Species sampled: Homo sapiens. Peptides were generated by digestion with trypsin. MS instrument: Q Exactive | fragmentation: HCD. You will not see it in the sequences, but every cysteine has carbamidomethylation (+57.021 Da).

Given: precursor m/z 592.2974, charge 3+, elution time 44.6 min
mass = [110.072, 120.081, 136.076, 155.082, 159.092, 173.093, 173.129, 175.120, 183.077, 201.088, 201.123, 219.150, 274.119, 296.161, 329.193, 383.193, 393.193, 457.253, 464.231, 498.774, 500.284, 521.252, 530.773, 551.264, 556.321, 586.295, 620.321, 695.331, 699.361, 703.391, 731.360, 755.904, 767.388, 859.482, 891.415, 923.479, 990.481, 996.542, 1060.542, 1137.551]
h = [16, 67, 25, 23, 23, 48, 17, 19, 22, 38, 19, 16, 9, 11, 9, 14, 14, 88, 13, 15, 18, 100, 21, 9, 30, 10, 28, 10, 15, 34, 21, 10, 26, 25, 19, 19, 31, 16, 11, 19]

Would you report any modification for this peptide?
Yes, the peptide carries oxidation on M15.

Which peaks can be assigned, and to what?
- 175.120: y1 +R
- 393.193: y3 +AM[+15.9949]
- 464.231: y4 +A
- 521.252: y5 +G
- 620.321: y6 +V
- 767.388: y7 +F
- 923.479: y9 +GV
- 1060.542: y10 +H
- 530.773: y10²⁺
- 731.360: y13²⁺ +SWQ
- 201.088: b2 +EA
- 329.193: y3-CH4SO
- 457.253: y5-CH4SO
- 556.321: y6-CH4SO
- 703.391: y7-CH4SO
- 859.482: y9-CH4SO
- 996.542: y10-CH4SO
- 498.774: y10-CH4SO²⁺
- 699.361: y13-CH4SO²⁺
- 183.077: b2-H2O
- 296.161: b3-H2O
- 383.193: b4-H2O
- 891.415: b8-H2O
- 990.481: b9-H2O
- 1137.551: b10-H2O
- 173.093: a2
- 586.295: parent-H2O³⁺
- 173.129: internal LS-CO
- 201.123: internal LS
- 274.119: internal SW
- 110.072: imm H
- 120.081: imm F
- 159.092: imm W

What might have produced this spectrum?
- EALSWQHGVFVGAAM[+15.9949]R	0.99